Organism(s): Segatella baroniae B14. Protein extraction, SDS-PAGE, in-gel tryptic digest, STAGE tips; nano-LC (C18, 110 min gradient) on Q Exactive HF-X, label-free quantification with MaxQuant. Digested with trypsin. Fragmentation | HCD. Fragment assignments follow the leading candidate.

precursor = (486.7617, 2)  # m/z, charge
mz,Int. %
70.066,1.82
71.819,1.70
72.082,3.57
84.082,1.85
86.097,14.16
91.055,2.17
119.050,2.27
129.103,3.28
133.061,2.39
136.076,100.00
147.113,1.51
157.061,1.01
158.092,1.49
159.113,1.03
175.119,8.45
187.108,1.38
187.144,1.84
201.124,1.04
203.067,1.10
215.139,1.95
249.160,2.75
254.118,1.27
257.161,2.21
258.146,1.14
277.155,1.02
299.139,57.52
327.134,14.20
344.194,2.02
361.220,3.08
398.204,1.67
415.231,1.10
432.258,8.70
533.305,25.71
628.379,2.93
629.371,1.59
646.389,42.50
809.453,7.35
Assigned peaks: 175.119 y1 +R, 361.220 y3 +SV, 432.258 y4 +A, 533.305 y5 +T, 646.389 y6 +L, 809.453 y7 +Y, 327.134 b2 +YY, 158.092 y1-NH3, 257.161 y2-NH3, 344.194 y3-NH3, 415.231 y4-NH3, 628.379 y6-H2O, 299.139 a2, 159.113 internal-SV-CO, 187.108 internal-SV, 187.144 internal-LT-CO, 215.139 internal-LT, 249.160 internal-YL-CO, 258.146 internal-ASV, 277.155 internal-YL, 72.082 imm(V), 86.097 imm(L/I), 136.076 imm(Y)
Call: YYLTASVR
Est. probability: 99%
Runners-up: none close
Explained intensity: 93% | Protein match: TonB-dependent receptor (PBR_0283, D8DV04) | Protein's organism: Segatella baroniae | Neutral mass: 971.509 Da | Residues the ladder does not order: S6-V7